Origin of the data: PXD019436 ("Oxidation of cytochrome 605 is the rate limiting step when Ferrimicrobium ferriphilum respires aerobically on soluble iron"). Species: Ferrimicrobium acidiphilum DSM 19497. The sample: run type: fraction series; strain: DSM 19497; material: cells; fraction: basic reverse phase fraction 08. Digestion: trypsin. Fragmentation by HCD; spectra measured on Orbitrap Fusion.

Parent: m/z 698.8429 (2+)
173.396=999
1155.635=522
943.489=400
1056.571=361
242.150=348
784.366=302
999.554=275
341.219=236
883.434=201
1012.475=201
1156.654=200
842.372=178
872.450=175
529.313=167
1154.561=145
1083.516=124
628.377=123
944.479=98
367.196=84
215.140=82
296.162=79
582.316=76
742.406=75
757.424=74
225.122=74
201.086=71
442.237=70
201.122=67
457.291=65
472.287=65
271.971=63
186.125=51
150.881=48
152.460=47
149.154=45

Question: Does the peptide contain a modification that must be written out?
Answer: No, none to report.

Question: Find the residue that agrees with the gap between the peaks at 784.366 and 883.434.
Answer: The gap amounts to 99.068; the matching residue is valine (V) at residue mass 99.068.

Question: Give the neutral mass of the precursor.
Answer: By the relation M = (m/z − 1.00728) × 2, M is 1395.671 Da.

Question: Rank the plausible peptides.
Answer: ELAAEVSDYLMR
Probability: 0.99

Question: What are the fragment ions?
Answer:
y6	784.366
y7	883.434
y8	1012.475
y9	1083.516
y10	1154.561
b2-18	225.122
b3-18	296.162
b4-18	367.196
a2	215.140
Another precursor seems to contribute: IQVIADEVGPSLR [z=2] - b2 242.150, b3 341.219, y4 472.287, y5 529.313, y6 628.377, y7 757.424, y8 872.450, y9 943.489, y10 1056.571, y11 1155.635